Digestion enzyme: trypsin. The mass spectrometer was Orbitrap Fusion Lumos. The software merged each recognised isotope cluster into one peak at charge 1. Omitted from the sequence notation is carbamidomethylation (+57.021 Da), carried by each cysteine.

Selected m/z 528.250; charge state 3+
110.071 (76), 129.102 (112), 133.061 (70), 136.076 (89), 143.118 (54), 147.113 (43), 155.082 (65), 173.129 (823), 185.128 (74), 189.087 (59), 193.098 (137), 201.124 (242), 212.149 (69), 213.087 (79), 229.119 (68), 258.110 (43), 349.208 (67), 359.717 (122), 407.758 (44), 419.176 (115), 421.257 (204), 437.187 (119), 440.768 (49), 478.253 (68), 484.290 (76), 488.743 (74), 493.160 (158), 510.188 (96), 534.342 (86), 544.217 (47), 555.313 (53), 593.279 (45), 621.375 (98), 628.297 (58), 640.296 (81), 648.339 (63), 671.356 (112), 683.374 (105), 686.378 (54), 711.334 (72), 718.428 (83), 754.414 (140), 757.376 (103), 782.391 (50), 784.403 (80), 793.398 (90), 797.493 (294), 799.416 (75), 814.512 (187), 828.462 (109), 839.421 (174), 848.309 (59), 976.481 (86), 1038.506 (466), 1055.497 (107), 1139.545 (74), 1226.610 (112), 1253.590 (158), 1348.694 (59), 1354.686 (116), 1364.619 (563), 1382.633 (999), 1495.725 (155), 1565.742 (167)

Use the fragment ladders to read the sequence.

The precursor ion (m/z 528.250, charge 3+) has a neutral mass of 1581.728 Da.

y-ion series, C-terminus onward, starting at 19.018 (water plus a proton):
y(n) 212.149: +193.131 = an open gap
y(n) 349.208: +137.059 = H
y(n) 478.253: +129.045 = E
y(n) 593.279: +115.026 = D
y(n) 839.421: +246.142 = a gap that fits F + V (order open)
y(n) 976.481: +137.060 = H
y(n) 1139.545: +163.064 = Y
y(n) 1253.590: +114.045 = N
y(n) 1382.633: +129.043 = E
y(n) 1495.725: +113.092 = L/I
Mass difference, last y ion to MH+: 87.01 = S

That gives SLENYH(246.142 Da)DEH(193.131 Da); these steps do not settle the rest. Each L may be isoleucine.

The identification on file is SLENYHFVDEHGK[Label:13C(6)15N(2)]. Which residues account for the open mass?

Gap 246.142 -> FV (246.137)
Gap 193.131 -> GK[Label:13C(6)15N(2)] (193.131)
The peptide's calculated mass is 1581.730 Da.

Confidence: almost certain
Matched peaks: 110.071: immonium H, 136.076: immonium Y, 173.129: a2, 201.124: b2, 212.149: y2, 349.208: y3, 478.253: y4, 488.743: y8^2+, 544.217: internal ENYH, 593.279: y5, 839.421: y7, 976.481: y8, 1139.545: y9, 1253.590: y10, 1364.619: y11-18, 1382.633: y11, 1495.725: y12